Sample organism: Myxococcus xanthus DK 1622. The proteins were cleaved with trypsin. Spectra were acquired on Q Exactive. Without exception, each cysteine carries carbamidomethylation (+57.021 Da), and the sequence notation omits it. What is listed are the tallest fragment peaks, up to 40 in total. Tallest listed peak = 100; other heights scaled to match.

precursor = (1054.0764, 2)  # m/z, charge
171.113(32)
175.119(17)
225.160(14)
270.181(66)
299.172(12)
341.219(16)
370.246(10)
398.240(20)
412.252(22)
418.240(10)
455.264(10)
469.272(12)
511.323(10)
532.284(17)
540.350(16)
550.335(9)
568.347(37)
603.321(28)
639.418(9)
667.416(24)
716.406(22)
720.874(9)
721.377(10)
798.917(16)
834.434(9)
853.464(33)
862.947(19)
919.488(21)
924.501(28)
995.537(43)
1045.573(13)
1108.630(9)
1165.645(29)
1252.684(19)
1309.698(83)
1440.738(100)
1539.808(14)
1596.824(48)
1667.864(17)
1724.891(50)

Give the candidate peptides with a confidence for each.
VAVLGAGVMGSGIAAHLANSGVR (firm)

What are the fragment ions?
y1 175.12 | y4 418.24 | y5 532.28 | y6 603.32 | y7 716.41 | y8 853.46 | y9 924.50 | y10 995.54 | y11 1108.63 | y12 1165.65 | y13 1252.68 | y14 1309.70 | y15 1440.74 | y15^2+ 720.87 | y16 1539.81 | y17 1596.82 | y17^2+ 798.92 | y18 1667.86 | y18^2+ 834.43 | y19 1724.89 | y19^2+ 862.95 | y20^2+ 919.49 | b2 171.11 | b3 270.18 | b6 511.32 | b7 568.35 | b8 667.42 | b7-H2O 550.34 | a7 540.35 | a8 639.42 | prec-NH3^2+ 1045.57 | LAN internal 299.17 | AVLG internal 341.22 | y15^2+ isotope 721.38

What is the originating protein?
3-hydroxyacyl-CoA dehydrogenase (MXAN_5136, Q1D233), residues 8 to 30.

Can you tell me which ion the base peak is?
That peak, m/z 1440.738, is y15: the last 15 residues (MGSGIAAHLANSGVR), charge 1+.